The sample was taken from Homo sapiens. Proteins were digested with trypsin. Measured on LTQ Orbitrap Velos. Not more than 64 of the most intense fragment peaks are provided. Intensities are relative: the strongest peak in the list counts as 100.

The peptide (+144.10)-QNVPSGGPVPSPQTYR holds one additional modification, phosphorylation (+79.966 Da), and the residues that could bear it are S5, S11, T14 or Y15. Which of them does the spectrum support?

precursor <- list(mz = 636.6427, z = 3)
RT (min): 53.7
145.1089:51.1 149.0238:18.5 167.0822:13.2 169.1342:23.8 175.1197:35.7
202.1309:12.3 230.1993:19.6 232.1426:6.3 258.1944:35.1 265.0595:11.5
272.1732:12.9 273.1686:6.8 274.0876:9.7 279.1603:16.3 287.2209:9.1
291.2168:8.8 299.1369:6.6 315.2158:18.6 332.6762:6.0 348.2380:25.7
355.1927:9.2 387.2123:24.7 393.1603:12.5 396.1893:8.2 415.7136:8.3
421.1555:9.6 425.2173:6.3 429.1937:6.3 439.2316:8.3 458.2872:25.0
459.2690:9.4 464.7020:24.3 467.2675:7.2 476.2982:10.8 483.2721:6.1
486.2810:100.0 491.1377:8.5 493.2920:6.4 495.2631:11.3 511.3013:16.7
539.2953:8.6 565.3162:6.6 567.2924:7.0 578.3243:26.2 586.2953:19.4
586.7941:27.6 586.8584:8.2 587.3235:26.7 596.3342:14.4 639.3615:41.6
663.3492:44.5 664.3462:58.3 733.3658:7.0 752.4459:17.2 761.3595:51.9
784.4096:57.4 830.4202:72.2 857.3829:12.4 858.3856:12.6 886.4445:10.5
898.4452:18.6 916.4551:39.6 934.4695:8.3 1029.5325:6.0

The ions y3+ at 439.2316, y4+ at 567.2924 and y5+ at 664.3462 fit S11 and not T14. The modification must be on S11, not on Y15, to fit y3+ at 439.2316, y4+ at 567.2924 and y5+ at 664.3462. S11 accounts for y7++ at 464.7020 and b7+ at 784.4096, which S5 cannot do. Position of the modification: S11. Written out: (+144.10)-QNVPSGGPVPS(+79.97)PQTYR.

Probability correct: 99%
Labelled peaks: 175.1197 y1+ +R | 439.2316 y3+ +TY | 567.2924 y4+ +Q | 664.3462 y5+ +P | 332.6762 y5++ | 464.7020 y7++ +PS(+79.97) | 761.3595 y14++ | 273.1686 b1+ +(+144.10)-Q | 387.2123 b2+ +N | 486.2810 b3+ +V | 784.4096 b7+ | 733.3658 y6-H3PO4+ | 830.4202 y7-H3PO4+ | 415.7136 y7-H3PO4++ | 458.2872 a3+ | 299.1369 int(PSGG) | 396.1893 int(PSGGP) | 495.2631 int(PSGGPV) | 145.1089 whole tag